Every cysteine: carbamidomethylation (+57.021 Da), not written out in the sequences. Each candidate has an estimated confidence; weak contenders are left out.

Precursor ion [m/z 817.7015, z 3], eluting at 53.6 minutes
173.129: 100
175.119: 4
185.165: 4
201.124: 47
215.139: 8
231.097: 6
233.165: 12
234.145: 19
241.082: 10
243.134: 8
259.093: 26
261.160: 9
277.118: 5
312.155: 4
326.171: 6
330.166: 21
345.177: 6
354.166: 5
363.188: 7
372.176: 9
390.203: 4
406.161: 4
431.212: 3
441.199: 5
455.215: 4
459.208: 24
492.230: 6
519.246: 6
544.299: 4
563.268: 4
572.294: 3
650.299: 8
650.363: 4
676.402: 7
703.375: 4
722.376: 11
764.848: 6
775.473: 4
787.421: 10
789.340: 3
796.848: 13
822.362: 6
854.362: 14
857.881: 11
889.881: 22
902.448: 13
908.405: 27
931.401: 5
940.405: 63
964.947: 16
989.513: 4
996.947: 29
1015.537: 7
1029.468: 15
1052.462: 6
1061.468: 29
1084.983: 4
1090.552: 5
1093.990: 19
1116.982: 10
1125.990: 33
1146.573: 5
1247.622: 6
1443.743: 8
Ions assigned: 234.145 y2 | 363.188 y3 | 492.230 y4 | 563.268 y5 | 650.299 y6 | 796.848 y13 2+ | 854.362 y14 2+ | 889.881 y15 2+ | 940.405 y16 2+ | 996.947 y17 2+ | 1061.468 y18 2+ | 1125.990 y19 2+ | 201.124 b2 | 330.166 b3 | 459.208 b4 | 572.294 b5 | 345.177 y3-H2O | 764.848 y13-CH4SO 2+ | 822.362 y14-CH4SO 2+ | 857.881 y15-CH4SO 2+ | 908.405 y16-CH4SO 2+ | 931.401 y16-H2O 2+ | 964.947 y17-CH4SO 2+ | 1029.468 y18-CH4SO 2+ | 1052.462 y18-H2O 2+ | 1093.990 y19-CH4SO 2+ | 1116.982 y19-H2O 2+ | 312.155 b3-H2O | 441.199 b4-H2O | 173.129 a2 | 431.212 a4 | 544.299 a5 | 215.139 int(IT) | 231.097 int(TE) | 241.082 int(EE-H2O) | 243.134 int(LE) | 259.093 int(EE) | 354.166 int(LEE-H2O) | 372.176 int(LEE)
Likeliest peptide: SLEEITADTERDFFM(+15.99)SAEESK
Match confidence: confident
Runners-up: none
Mods: oxidation on M15
Monoisotopic mass: 2450.0795 Da
Share of listed intensity explained: 81%
Cleavages seen: 12 of 20
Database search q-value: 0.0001
Organism: Synechocystis sp.

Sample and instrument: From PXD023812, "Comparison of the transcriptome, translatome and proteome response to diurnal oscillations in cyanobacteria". Origin (species): Synechocystis sp. PCC 6803 substr. GT-I. Recorded for this sample: strain: PCC 6803 substrain GT-I; material: cells; medium: BG-11; setting: turbidostat photobioreactor, artificial day-night light regime, 7% CO2. Enzyme used for proteolysis: trypsin. Setup: Q Exactive HF, HCD.